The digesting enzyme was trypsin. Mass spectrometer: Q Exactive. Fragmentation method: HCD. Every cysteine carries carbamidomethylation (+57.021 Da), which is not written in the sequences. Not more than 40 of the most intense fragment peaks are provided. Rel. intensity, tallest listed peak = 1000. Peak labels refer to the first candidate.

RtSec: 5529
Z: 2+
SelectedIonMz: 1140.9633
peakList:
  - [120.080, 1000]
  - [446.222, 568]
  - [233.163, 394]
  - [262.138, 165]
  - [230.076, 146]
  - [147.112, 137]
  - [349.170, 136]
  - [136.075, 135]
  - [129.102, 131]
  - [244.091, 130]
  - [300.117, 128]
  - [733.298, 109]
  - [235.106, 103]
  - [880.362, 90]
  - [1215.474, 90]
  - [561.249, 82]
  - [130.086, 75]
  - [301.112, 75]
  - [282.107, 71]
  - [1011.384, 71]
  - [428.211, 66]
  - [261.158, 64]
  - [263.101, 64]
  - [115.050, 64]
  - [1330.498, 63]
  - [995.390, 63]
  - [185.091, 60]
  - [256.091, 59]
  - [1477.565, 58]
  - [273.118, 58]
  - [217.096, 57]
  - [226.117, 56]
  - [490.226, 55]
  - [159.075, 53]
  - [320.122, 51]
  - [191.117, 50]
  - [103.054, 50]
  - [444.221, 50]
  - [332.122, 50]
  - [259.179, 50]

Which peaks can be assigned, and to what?
147.11 y1 +K, 262.14 y2 +D, 349.17 y3 +S, 446.22 y4 +P, 561.25 y5 +D, 733.30 y7 +GD, 880.36 y8 +F, 995.39 y9 +D, 1215.47 y11 +GY, 1330.50 y12 +D, 1477.57 y13 +F, 261.16 b2 +FI, 490.23 b5 +GGD, 129.10 y1-H2O, 130.09 y1-NH3, 428.21 y4-H2O, 233.16 a2, 115.05 internal GG, 185.09 internal PS, 230.08 internal GGD, 235.11 internal FD-CO, 244.09 internal GDA, 263.10 internal FD, 282.11 internal DPS-H2O, 300.12 internal DPS, 301.11 internal GGDA, 320.12 internal FDG, 120.08 immonium F, 136.08 immonium Y

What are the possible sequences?
FIGGDAGDAFDGYDFGDDPSDK
Posterior probability: 0.99

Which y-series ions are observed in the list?
y1, y2, y3, y4, y5, y7, y8, y9, y11, y12 and y13.

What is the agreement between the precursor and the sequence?
-0.5 ppm, based on a calculated m/z of 1140.9638.